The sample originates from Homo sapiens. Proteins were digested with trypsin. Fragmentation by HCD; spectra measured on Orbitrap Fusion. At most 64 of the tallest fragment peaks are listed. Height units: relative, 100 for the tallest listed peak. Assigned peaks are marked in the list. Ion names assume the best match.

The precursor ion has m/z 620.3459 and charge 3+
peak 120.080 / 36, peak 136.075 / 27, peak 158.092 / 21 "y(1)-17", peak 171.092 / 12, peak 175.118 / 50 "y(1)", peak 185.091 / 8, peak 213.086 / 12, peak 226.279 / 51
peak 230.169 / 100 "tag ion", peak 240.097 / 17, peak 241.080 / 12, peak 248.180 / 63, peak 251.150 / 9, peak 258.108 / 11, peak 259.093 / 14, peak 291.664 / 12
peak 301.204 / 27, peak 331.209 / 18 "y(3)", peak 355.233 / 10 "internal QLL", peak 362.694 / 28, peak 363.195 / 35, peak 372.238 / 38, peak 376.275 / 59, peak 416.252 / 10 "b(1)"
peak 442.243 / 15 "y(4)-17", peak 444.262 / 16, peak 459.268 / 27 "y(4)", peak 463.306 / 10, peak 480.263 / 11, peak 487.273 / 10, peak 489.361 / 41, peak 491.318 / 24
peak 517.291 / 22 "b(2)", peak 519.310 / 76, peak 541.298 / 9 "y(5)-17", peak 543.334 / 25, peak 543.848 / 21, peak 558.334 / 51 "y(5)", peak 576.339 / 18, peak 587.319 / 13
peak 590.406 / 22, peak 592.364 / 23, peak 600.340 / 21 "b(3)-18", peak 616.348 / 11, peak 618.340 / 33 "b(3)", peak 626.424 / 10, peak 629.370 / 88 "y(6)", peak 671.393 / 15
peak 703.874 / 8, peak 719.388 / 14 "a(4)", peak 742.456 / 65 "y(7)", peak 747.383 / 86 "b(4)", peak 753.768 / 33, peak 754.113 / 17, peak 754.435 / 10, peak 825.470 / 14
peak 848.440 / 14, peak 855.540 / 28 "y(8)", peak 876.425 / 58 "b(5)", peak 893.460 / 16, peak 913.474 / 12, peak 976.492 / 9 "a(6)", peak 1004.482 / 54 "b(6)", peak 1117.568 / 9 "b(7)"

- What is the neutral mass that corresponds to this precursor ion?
  M = (m/z − 1.00728) × 3 = 1858.016 Da.

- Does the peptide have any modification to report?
  Yes, the peptide is modified: a TMT 6/10/11-plex tag on the N-terminus.

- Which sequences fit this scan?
  [TMT6plex]-WTTEEQLLAVQGVR - very high

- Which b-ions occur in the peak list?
  b1, b2, b3, b4, b5, b6 and b7.

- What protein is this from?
  REST corepressor 3 (RCOR3, Q9P2K3), residues 290 to 303.

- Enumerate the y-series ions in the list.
  y1, y3, y4, y5, y6, y7 and y8.

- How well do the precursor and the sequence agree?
  Calculated m/z 620.3457 implies an error of +0.4 ppm.